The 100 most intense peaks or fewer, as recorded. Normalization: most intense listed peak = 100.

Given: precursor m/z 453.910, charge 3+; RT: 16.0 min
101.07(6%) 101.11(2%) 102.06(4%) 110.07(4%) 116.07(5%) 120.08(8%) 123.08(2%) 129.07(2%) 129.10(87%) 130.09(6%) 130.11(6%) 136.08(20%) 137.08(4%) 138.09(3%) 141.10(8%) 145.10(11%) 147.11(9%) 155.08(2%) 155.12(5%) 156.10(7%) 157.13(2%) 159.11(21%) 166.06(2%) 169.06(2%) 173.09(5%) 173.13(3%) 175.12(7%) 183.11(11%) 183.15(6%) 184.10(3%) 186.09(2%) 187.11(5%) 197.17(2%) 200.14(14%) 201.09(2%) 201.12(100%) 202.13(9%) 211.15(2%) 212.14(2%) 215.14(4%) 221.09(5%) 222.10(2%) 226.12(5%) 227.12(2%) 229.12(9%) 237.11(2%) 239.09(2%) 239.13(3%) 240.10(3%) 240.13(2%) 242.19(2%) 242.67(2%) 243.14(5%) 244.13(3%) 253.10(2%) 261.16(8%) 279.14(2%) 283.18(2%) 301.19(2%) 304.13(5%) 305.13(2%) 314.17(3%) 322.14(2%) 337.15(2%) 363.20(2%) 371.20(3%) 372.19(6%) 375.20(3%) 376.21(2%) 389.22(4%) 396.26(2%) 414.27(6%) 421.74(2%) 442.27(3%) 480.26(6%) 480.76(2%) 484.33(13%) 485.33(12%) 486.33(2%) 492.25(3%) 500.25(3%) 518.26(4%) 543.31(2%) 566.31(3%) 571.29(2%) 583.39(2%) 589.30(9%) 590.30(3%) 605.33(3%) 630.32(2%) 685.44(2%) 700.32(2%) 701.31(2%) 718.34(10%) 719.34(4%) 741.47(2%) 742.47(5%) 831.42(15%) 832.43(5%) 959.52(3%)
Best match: DLTAKLEAEQNK - 99%
Modifications: none | Elemental formula: C57H98N16O22 | Matched intensity: 55% | Backbone bonds with an ion: 9 of 11 | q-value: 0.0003 | Protein: OmpA-like domain-containing protein (NITMOv2_2507, A0A0K2GD97) | Organism: Nitrospira moscoviensis | Order taken from the database: D1-L2, T3-A4
Annotated peaks: 201.12 = a(2)+, 129.10 = y(1)-H2O+, 831.42 = y(7)+, 718.34 = y(6)+, 202.13 = a(2)+ isotope, 229.12 = b(2)+, 589.30 = y(5)+, 147.11 = y(1)+, 261.16 = y(2)+, 130.09 = y(1)-NH3+, 480.26 = y(8)++, 101.07 = immonium Q, 372.19 = y(3)-NH3+, 414.27 = internal LTAK, 130.11 = y(1)-H2O+ isotope, 832.43 = y(7)+ isotope, 389.22 = y(3)+, 518.26 = y(4)+, 102.06 = immonium E, 719.34 = y(6)+ isotope, 244.13 = y(2)-NH3+, 566.31 = y(10)++, 314.17 = internal LEA, 959.52 = y(8)+, 442.27 = internal AKLE, 500.25 = y(4)-H2O+, 590.30 = y(5)+ isotope, 301.19 = internal TAK, 283.18 = internal TAK-H2O, 700.32 = y(6)-H2O+, 480.76 = y(8)++ isotope, 571.29 = y(5)-H2O+, 701.31 = y(6)-NH3+, 101.11 = immonium K

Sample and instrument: The biological source of the sample is Nitrospira moscoviensis. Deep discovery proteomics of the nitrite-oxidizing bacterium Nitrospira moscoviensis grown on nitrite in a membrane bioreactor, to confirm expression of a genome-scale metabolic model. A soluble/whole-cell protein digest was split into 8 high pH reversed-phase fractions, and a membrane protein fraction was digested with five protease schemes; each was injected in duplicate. Recorded for this sample: strain: M-1; genome: NZ_CP011801.1; material: cells; medium: NOB mineral salts medium with nitrite; setting: membrane bioreactor, steady state; extract: membrane protein fraction (DDM solubilised). The proteins were cleaved with trypsin. MS/MS acquired on Q Exactive.